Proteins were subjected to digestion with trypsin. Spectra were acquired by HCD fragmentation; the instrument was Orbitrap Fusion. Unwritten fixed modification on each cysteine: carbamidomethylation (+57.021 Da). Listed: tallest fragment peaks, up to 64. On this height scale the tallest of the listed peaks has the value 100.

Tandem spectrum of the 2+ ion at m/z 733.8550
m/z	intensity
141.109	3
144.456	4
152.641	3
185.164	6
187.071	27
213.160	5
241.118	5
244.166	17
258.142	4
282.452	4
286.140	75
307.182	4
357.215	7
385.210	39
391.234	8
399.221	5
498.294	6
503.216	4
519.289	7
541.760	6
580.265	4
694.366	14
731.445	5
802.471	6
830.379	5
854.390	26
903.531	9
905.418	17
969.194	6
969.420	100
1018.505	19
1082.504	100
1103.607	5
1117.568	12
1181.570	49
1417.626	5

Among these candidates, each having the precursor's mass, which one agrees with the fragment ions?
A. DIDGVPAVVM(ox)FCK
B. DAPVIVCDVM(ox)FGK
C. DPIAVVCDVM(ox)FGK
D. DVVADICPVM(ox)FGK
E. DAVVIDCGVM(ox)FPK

Answer E: DAVVIDCGVM(ox)FPK. A count of matched b and y ions gives 0 for A, 1 for B, 0 for C, 5 for D and 13 for E.

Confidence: 0.99
Assignments:
- y2+, 244.17
- y3+, 391.23
- y6+, 694.37
- y7+, 854.39
- y8+, 969.42
- y9+, 1082.50
- y9++, 541.76
- y10+, 1181.57
- b2+, 187.07
- b3+, 286.14
- b4+, 385.21
- b5+, 498.29
- b8+, 830.38
- y8-CH4SO+, 905.42
- y9-CH4SO+, 1018.51
- y10-CH4SO+, 1117.57
- a3+, 258.14
- a4+, 357.22
- int(VI-CO), 185.16
- int(VI), 213.16